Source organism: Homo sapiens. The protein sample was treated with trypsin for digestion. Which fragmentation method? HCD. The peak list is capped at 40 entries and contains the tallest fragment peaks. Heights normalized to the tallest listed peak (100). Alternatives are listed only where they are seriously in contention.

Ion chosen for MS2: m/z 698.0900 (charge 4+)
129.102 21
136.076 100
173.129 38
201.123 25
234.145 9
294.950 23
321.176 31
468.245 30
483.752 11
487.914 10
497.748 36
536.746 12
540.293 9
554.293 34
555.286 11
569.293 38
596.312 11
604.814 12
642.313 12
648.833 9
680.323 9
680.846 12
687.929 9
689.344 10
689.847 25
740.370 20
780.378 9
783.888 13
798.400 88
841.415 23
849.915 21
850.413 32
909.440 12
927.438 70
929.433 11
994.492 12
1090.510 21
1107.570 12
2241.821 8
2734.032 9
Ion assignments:
129.102  y1-H2O
136.076  immonium Y
173.129  a2
201.123  b2
234.145  y2
321.176  y3
468.245  y4
497.748  b9++
536.746  y9-H2O++
554.293  b10++
569.293  y5
604.814  b11++
680.323  y6-NH3
689.847  b13-H2O++
740.370  b14-H2O++
780.378  y7-H2O
783.888  b15-H2O++
798.400  y7
849.915  b16++
850.413  b16++ isotope
909.440  y8-H2O
927.438  y8
994.492  b9
1090.510  y9
1107.570  b10
Ranked matches: {"TVNKHGDEIITSTTSNYETQTFSSK selected as M+1": "highly likely, 90%"}
Molecular formula: C118H186N32O46 | Backbone bonds with an ion: 11 of 24 | Protein: Pre-mRNA-processing-splicing factor 8 (PRPF8, Q6P2Q9) | Organism: Homo sapiens | Residues the ladder does not order: T1-V2, N3-I9, S12-N16, T19-Q20, S24-K25